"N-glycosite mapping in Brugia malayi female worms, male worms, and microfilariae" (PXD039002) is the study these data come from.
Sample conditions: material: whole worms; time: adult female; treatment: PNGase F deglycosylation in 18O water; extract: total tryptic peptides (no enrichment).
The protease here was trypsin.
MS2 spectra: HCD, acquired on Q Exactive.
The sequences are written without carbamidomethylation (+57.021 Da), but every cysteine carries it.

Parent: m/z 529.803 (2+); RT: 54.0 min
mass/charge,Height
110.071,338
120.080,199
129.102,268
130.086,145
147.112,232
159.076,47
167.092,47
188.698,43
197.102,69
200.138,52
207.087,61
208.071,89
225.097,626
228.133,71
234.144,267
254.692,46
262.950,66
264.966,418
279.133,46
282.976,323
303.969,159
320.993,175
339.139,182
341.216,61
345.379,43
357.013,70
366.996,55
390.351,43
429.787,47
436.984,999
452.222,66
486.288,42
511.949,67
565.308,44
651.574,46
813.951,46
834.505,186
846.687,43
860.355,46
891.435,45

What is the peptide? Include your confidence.
SHNLLFISK
ID confidence: 99%
Lower-ranked matches: none

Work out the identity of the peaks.
| m/z | ion |
|---|---|
| 110.071 | imm. H |
| 120.080 | imm. F |
| 129.102 | y1-H2O+ |
| 130.086 | y1-NH3+ |
| 147.112 | y1+ |
| 197.102 | a2+ |
| 200.138 | int NL-CO |
| 207.087 | b2-H2O+ |
| 225.097 | b2+ |
| 228.133 | int NL |
| 234.144 | y2+ |
| 339.139 | b3+ |
| 341.216 | int NLL |
| 452.222 | b4+ |
| 486.288 | y8++ |
| 565.308 | b5+ |
| 834.505 | y7+ |

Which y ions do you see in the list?
y1, y2, y7 and y8.

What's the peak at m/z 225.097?
What appears at m/z 225.097 is b2+, namely the first 2 residues (SH), charge 1+.

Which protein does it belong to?
Protein disulfide-isomerase (pdi, A0A1S0S010), residues 257 to 265.

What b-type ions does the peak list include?
b2, b3, b4 and b5.